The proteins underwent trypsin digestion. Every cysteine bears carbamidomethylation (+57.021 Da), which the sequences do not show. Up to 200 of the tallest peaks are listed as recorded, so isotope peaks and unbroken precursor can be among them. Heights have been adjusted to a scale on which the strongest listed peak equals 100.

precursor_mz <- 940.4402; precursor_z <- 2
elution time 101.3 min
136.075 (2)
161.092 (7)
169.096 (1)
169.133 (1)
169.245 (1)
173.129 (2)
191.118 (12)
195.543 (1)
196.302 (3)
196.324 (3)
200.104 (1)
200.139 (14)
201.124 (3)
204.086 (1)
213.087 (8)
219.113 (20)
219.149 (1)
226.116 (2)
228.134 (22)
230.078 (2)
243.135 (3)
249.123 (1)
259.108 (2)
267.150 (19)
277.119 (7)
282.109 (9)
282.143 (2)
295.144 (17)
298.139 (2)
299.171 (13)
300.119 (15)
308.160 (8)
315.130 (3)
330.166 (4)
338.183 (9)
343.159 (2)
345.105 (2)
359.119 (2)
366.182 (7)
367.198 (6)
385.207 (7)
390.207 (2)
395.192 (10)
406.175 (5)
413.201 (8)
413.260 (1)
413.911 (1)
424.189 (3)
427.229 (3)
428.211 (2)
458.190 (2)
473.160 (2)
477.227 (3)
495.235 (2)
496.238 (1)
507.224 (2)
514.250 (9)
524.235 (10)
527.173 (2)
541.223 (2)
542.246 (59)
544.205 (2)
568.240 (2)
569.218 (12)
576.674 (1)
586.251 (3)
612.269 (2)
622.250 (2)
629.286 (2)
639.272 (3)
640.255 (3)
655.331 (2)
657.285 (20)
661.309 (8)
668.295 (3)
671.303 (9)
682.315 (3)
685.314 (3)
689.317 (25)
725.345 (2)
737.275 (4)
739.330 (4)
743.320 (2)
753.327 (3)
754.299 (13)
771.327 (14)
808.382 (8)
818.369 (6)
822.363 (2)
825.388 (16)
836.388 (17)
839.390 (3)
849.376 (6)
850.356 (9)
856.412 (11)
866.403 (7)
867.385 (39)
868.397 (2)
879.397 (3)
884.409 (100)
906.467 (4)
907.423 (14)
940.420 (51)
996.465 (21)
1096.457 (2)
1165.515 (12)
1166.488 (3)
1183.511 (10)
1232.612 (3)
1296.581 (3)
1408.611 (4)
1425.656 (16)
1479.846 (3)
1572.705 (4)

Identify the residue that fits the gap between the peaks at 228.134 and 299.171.
The peaks are 71.037 apart, matching alanine (A) with residue mass 71.037.

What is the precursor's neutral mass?
(m/z − 1.00728) × 2 = 1878.866 Da.

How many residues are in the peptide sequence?
Peptide length = 17 residues.

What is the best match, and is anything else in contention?
NLAQDDNIPDSLEFFAA
How sure: 99%

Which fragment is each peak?
ion	m/z
y2	161.09
internal SL-CO	173.13
internal FA-CO	191.12
internal AQ	200.10
a2	200.14
internal SL	201.12
internal PD	213.09
internal FA	219.11
b2	228.13
internal DN	230.08
internal LE	243.14
internal EF-CO	249.12
internal EF-H2O	259.11
internal FF-CO	267.15
internal EF	277.12
internal PDS-H2O	282.11
b3-NH3	282.14
internal FF	295.14
b3	299.17
internal PDS	300.12
y3	308.16
internal AQD	315.13
internal SLE	330.17
internal DNI	343.16
internal DDN	345.11
internal QDD	359.12
internal FFA	366.18
internal EFF-H2O	406.18
internal IPDS	413.20
internal EFF	424.19
b4	427.23
internal LAQD	428.21
internal DDNI	458.19
internal QDDN	473.16
internal PDSLE	542.25
a6	629.29
b6-H2O	639.27
b6-NH3	640.26
b6	657.29
internal PDSLEF	689.32
b7-NH3	754.30
b7	771.33
a8	856.41
b8-H2O	866.40
b8-NH3	867.39
b8	884.41
y9	996.47
b11-H2O	1165.52
b11-NH3	1166.49
b11	1183.51
b13-NH3	1408.61
b13	1425.66
b14	1572.71

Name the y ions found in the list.
y2, y3 and y9.

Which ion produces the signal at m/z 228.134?
What appears at m/z 228.134 is b2, namely the first 2 residues (NL), charge 1+.